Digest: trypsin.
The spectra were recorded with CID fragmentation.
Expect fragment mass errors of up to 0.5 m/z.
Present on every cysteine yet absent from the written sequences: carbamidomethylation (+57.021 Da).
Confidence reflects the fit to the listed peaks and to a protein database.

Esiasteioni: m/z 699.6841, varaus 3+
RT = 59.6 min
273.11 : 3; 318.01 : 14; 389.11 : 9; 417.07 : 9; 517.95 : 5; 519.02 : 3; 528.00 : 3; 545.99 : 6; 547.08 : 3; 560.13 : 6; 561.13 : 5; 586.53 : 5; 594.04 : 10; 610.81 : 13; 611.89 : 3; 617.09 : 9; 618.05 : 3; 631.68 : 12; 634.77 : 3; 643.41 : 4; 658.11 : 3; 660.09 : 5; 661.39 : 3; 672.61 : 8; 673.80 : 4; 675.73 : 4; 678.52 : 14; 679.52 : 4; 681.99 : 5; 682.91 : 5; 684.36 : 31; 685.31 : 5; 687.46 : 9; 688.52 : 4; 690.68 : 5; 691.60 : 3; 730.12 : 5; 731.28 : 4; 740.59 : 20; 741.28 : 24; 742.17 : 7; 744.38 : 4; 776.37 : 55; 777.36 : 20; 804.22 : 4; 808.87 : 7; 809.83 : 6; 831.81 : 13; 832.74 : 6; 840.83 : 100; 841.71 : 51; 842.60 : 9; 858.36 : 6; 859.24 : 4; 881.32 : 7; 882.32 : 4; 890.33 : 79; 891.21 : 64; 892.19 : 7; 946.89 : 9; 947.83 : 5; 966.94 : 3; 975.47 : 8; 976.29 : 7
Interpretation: FGIVEALM[+15.9949]TTVHSM[+15.9949]TATQK [99%]
Theoretical neutral mass: 2096.0282 Da
Precursor error: +1.1 ppm
Share of listed intensity explained: 52%
Neutral mass: 2096.030 Da
Fragment ions:
318.01 → b3
389.11 → a4
417.07 → b4
560.13 → y10(2+)
594.04 → y16(3+)
610.81 → y11(2+)
617.09 → b6
618.05 → b6 13C
631.68 → y17(3+)
684.36 → y12(2+)
741.28 → y13(2+)
776.37 → y14(2+)
831.81 → y15-H2O(2+)
840.83 → y15(2+)
890.33 → y16(2+)
946.89 → y17(2+)
975.47 → y18(2+)